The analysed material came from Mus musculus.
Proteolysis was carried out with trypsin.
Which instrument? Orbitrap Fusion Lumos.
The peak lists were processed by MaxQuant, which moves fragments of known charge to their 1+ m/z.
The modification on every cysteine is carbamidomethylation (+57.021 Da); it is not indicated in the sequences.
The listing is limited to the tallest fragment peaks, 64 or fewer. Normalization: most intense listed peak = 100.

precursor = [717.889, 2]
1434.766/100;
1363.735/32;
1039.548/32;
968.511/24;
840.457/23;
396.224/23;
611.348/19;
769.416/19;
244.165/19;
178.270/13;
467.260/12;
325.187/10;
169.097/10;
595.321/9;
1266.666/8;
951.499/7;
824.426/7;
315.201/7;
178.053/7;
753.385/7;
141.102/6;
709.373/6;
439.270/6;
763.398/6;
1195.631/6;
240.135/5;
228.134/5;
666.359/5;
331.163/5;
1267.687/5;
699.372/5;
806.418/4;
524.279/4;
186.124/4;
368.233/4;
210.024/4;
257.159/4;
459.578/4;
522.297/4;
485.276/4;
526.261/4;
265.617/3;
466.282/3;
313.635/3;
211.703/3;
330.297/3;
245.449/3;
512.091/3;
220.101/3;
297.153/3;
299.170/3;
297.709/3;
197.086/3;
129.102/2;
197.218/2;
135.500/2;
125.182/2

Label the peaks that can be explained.
244.165 = y2 +PK, 315.201 = y3 +A, 611.348 = y6 +PAQ, 769.416 = y8 +SA, 840.457 = y9 +A, 968.511 = y10 +Q, 1039.548 = y11 +A, 1195.631 = y12 +K[Formyl], 1266.666 = y13 +A, 1363.735 = y14 +P, 169.097 = b2 +AP, 240.135 = b3 +A, 396.224 = b4 +K[Formyl], 467.260 = b5 +A, 595.321 = b6 +Q, 666.359 = b7 +A, 753.385 = b8 +S, 824.426 = b9 +A, 129.102 = y1-H2O, 951.499 = y10-NH3, 806.418 = b9-H2O, 141.102 = a2, 709.373 = precursor-NH3^2, 1434.766 = precursor, 228.134 = AK[Formyl] internal, 297.153 = PAQ internal, 299.170 = AK[Formyl]A internal, 325.187 = PAK[Formyl] internal, 524.279 = PAK[Formyl]AQ internal

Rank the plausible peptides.
APAK[Formyl]AQASAPAQAPK (prob. 90%)

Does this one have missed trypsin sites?
No site was missed.